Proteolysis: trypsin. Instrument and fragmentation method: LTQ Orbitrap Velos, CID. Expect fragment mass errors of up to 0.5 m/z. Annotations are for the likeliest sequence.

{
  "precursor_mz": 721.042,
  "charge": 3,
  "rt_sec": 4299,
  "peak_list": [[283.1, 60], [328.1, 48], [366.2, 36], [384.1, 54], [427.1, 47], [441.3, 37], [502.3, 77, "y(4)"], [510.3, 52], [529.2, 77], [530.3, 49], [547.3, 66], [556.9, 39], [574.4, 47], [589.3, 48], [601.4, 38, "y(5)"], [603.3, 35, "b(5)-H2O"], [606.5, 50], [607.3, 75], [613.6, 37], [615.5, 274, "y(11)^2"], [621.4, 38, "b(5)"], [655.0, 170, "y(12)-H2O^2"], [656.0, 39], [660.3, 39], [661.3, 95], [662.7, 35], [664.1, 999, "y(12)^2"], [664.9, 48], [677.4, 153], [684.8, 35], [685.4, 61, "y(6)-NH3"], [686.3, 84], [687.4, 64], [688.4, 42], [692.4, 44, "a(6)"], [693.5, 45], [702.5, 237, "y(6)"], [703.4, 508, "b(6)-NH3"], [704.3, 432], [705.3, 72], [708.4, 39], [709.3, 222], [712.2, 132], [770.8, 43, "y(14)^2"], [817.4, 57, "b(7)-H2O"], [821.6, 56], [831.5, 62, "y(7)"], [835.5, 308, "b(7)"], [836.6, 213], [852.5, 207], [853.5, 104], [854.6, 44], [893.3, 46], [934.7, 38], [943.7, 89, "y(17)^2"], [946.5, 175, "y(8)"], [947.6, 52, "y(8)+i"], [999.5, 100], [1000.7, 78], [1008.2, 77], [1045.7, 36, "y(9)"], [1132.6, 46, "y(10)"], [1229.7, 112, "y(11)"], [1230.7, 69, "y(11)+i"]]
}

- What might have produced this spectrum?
  FQTIMVDPPSVDETVEILK [0.99]

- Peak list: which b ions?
  b5 and b7.

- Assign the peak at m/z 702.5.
  The peak at m/z 702.5 belongs to y(6), i.e. the last 6 residues (TVEILK), charge 1+.

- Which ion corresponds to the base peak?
  m/z 664.1 is identified as y(12)^2, representing the last 12 residues (PPSVDETVEILK), charge 2+.

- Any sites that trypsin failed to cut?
  Zero missed sites.